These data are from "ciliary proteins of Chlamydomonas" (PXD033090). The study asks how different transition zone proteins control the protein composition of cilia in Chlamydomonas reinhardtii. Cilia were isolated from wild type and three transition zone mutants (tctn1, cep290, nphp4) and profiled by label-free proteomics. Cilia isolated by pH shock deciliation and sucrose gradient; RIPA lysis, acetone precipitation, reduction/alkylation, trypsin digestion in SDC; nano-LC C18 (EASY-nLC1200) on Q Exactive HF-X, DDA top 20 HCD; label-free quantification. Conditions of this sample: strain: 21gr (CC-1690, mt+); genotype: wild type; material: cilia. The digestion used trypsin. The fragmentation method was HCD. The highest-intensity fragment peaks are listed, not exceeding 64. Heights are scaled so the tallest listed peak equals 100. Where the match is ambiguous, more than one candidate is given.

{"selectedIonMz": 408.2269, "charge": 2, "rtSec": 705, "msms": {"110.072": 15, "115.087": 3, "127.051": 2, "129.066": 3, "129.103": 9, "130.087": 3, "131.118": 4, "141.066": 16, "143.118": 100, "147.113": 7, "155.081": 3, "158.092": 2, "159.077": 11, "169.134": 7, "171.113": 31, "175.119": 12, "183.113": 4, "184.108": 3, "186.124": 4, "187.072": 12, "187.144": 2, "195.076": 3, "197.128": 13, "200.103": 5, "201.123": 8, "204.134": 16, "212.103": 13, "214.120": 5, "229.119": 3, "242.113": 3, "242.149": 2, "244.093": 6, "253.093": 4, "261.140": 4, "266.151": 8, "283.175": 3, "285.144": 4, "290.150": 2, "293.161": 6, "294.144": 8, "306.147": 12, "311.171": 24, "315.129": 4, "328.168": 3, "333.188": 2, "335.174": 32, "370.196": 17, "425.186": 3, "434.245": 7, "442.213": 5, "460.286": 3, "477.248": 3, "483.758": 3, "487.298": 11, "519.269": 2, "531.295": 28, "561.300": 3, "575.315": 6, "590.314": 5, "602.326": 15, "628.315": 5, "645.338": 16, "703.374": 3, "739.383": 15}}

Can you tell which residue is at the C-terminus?
Residue: lysine (K).

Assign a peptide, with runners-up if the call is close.
AVNPVMGK
Reliability: firm

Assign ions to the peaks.
143.118	a2
335.174	y3
171.113	b2
531.295	y5
311.171	internal-VNP
645.338	y6
204.134	y2
212.103	internal-NP
197.128	internal-PV
129.103	y1-18
266.151	y5^2
169.134	internal-PV-28
147.113	y1
434.245	y4
442.213	internal-NPVM
214.120	internal-VN
628.315	y6-17
186.124	y2-18
130.087	y1-17
184.108	internal-NP-28
328.168	internal-PVM
Apparently also in the isolation window: ADAGAVHDLQAR (3+), giving y1 175.119, b2 187.072, b4 315.129, y4 487.298, y5 602.326, y6 739.383